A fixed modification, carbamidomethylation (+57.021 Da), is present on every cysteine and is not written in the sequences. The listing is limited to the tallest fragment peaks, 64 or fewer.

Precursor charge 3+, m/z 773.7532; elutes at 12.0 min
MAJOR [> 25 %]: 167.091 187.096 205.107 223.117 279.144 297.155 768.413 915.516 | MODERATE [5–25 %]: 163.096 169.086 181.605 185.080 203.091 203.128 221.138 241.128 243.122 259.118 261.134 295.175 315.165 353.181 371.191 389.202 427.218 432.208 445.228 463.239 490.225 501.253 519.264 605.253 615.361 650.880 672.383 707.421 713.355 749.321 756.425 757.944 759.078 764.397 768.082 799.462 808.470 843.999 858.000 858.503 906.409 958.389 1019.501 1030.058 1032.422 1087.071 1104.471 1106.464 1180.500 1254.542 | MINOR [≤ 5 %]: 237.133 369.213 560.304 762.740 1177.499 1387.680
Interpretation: LVRRKTCTTLALTTVDNNDK
Assignment confidence: 90%
Formula: C96H171N31O33S; Calculated monoisotopic mass: 2318.2376 Da; Precursor error: +0.1 ppm; Intensity explained: 22%; Cleavages seen: 8 of 19; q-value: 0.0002; Protein match: Large ribosomal subunit protein eL8 (RpL7A, P46223); Protein positions: 198-217; Precursor neutral mass: 2318.238 Da; Residues the ladder does not order: L1-L10, N17-D19
Annotation: 490.225 -> y4 | 501.253 -> y9-H2O++ | 605.253 -> y5 | 615.361 -> b10++ | 650.880 -> b11++ | 707.421 -> b12++ | 757.944 -> b13++ | 768.082 -> precursor-NH3+++ | 768.413 -> precursor-NH3+++ iso1 | 799.462 -> b14-H2O++ | 808.470 -> b14++ | 858.000 -> b15++ | 858.503 -> b15++ iso1 | 906.409 -> y8 | 915.516 -> b16++ | 1019.501 -> y9 | 1087.071 -> b19++

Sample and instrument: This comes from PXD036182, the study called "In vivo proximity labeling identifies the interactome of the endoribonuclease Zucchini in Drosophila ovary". Sample from Drosophila melanogaster. Sample conditions: material: ovary; extract: streptavidin-enriched biotinylated peptides. Proteolysis was carried out with trypsin. Fragmentation by HCD; spectra measured on Orbitrap Eclipse.